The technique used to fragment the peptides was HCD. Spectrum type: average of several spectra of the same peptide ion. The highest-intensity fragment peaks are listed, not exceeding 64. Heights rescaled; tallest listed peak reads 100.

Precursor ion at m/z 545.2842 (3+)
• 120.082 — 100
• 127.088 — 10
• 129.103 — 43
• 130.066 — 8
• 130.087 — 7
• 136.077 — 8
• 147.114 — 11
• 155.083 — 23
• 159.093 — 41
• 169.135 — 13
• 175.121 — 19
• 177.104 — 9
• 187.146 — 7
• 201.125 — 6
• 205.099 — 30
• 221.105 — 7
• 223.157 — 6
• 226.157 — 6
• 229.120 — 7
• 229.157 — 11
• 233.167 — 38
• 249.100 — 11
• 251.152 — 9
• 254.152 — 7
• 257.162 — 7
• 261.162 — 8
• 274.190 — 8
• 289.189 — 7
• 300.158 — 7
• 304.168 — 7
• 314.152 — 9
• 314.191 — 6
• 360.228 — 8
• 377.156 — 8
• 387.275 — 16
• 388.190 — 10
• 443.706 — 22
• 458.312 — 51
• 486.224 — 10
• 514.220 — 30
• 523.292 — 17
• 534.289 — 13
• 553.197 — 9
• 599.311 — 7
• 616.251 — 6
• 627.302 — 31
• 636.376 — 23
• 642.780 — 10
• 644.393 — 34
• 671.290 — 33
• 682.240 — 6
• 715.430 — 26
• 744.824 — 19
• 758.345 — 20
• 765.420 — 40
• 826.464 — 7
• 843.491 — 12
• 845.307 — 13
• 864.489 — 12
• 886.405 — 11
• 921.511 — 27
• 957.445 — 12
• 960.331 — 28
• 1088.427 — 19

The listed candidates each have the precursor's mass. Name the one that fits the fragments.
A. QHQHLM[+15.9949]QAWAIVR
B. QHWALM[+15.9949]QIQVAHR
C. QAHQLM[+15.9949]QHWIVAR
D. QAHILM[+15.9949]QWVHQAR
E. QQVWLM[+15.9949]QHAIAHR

Final answer: A, QHQHLM[+15.9949]QAWAIVR. Matched ions (b and y): 7 for A, 1 for B, 3 for C, 1 for D and 1 for E.

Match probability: 99%
Fragment matches: W immonium at 159.093, y1+ at 175.121, b2-NH3+ at 249.100, y2-NH3+ at 257.162, y2+ at 274.190, b5-NH3++ at 314.152, y5-NH3++ at 314.191, b3-NH3+ at 377.156, y3+ at 387.275, y4+ at 458.312, b4-NH3+ at 514.220, b5-NH3+ at 627.302, y5+ at 644.393, y6+ at 715.430, y7-NH3+ at 826.464, y7+ at 843.491